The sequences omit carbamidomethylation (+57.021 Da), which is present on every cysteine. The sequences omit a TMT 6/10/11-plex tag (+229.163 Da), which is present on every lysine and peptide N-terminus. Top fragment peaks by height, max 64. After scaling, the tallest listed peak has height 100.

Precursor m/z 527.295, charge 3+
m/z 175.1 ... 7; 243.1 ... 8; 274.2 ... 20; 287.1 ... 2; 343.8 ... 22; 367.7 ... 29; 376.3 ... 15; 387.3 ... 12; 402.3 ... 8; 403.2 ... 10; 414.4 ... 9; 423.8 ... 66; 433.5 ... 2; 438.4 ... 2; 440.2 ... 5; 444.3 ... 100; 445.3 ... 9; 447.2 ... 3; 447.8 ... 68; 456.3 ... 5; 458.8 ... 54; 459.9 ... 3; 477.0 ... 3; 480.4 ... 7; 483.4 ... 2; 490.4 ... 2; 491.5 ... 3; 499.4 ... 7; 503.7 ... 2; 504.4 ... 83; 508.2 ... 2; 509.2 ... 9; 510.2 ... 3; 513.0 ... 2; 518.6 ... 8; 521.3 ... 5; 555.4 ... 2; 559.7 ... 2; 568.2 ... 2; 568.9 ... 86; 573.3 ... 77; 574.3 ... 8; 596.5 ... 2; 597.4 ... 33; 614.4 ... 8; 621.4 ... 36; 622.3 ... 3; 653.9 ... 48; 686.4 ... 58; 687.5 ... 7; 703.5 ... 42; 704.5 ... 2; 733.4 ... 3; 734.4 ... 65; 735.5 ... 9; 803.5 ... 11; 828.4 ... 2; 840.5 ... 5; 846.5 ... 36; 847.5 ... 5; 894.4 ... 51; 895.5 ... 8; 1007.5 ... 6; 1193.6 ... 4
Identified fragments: 444.3 y(4); 568.9 b(7)(2+); 504.4 b(6)(2+); 573.3 y(5); 447.8 b(5)(2+); 423.8 y(7)(2+); 734.4 b(4); 686.4 y(6); 894.4 b(5); 653.9 b(9)(2+); 703.5 b(10)(2+); 621.4 b(3); 846.5 y(7); 597.4 b(8)(2+); 367.7 b(4)(2+); 343.8 y(6)(2+); 274.2 y(2); 387.3 y(3); 445.3 y(4) M+1; 735.5 b(4) M+1; 574.3 y(5) M+1; 895.5 b(5) M+1; 175.1 y(1); 687.5 y(6) M+1; 1007.5 b(6); 847.5 y(7) M+1; 521.3 precursor-H2O(3+); 1193.6 b(8); 622.3 b(3) M+1; 287.1 y(5)(2+); 555.4 y(5)-H2O; 508.2 b(2)
Candidate: YDLLCLEGLVR, probability 99%
Modified residues: only the fixed ones | Bond coverage: 9 of 10 | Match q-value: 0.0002 | Species: Homo sapiens | Order taken from the database: Y1-D2

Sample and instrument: The sample was obtained from Homo sapiens. Experimental condition: fraction: 17. The digestion used trypsin. Instrument = Orbitrap Fusion Lumos; fragmentation = CID. Low-resolution MS/MS; allow 0.5 m/z on fragment masses.